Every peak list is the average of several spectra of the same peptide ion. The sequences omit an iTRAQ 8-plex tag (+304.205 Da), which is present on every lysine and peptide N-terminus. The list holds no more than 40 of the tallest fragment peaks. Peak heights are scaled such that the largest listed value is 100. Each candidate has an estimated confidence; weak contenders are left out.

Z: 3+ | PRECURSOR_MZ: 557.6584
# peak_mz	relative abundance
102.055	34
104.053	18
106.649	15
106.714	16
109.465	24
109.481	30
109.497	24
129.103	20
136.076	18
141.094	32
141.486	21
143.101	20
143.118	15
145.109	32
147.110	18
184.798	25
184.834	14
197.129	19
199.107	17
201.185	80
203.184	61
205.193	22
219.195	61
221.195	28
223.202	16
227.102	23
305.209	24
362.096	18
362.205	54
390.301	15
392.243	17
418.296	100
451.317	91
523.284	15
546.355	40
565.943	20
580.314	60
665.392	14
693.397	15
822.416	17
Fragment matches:
y1 +K: 451.317
y7++: 546.355
b1 +S: 392.243
b2 +M: 523.284
b3 +G: 580.314
b4 +L: 693.397
b5 +E: 822.416
a4: 665.392
imm. E: 102.055
imm. M: 104.053
tag ion: 305.209
Rank 1: SMGLELDAVK, 99%
Modified residues: only the fixed ones; Elemental formula: C59[13C]14H127N17[15N]2O22S; Theoretical neutral mass: 1669.9534 Da; Protein: Acetyl-coenzyme A carboxylase carboxyl transferase subunit alpha, chloroplastic (CAC3, Q9LD43); Order not fixed by the main ion series: L6-V9

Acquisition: Sample organism: Arabidopsis thaliana. Ions fragmented via HCD.